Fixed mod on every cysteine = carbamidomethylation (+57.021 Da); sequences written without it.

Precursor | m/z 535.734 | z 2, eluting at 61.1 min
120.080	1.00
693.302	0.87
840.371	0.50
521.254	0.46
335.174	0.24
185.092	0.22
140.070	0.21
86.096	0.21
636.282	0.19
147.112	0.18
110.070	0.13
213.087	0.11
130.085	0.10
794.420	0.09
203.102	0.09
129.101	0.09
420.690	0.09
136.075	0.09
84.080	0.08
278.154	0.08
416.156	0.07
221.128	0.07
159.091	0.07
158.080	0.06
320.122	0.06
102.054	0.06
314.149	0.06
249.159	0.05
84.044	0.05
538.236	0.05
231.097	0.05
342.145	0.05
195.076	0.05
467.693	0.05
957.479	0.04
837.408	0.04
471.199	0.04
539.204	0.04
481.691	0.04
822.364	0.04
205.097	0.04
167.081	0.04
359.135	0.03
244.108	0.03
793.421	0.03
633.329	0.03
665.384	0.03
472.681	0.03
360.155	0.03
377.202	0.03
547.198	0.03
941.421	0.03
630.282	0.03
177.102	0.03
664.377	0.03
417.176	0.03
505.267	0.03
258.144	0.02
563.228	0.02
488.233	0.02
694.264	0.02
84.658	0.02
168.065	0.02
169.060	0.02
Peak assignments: 147.112: y1 +K; 278.154: y2 +M; 335.174: y3 +G; 521.254: y4 +W; 636.282: y5 +D; 693.302: y6 +G; 840.371: y7 +F; 420.690: y7 2+; 941.421: y8 +T; 231.097: b2 +ET; 129.101: y1-H2O; 130.085: y1-NH3; 822.364: y7-H2O; 213.087: b2-H2O; 360.155: b3-H2O; 417.176: b4-H2O; 102.054: a1; 203.102: a2; 177.102: int(FG-CO); 205.097: int(FG); 244.108: int(WG); 320.122: int(FGD); 359.135: int(GDW); 416.156: int(GDWG); 84.044: immonium E-H2O; 84.080: immonium K-NH3; 120.080: immonium F; 159.091: immonium W
Putative peptide: ETFGDWGMK
P(correct): 99%
Also possible: none in contention
Formula: C48H67N11O15S; Cleavages seen: 8 of 8; Source protein: Uncharacterized protein (TGME49_217680, S8EUV4); Species: Toxoplasma gondii; Stretches of unproven order: none

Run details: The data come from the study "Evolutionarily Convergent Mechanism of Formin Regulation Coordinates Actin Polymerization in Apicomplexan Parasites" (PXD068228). organism=Toxoplasma gondii ME49. Sample details: strain: ME49; extract: in-gel tryptic digest. Proteins were proteolysed with trypsin. The instrument was Orbitrap Eclipse.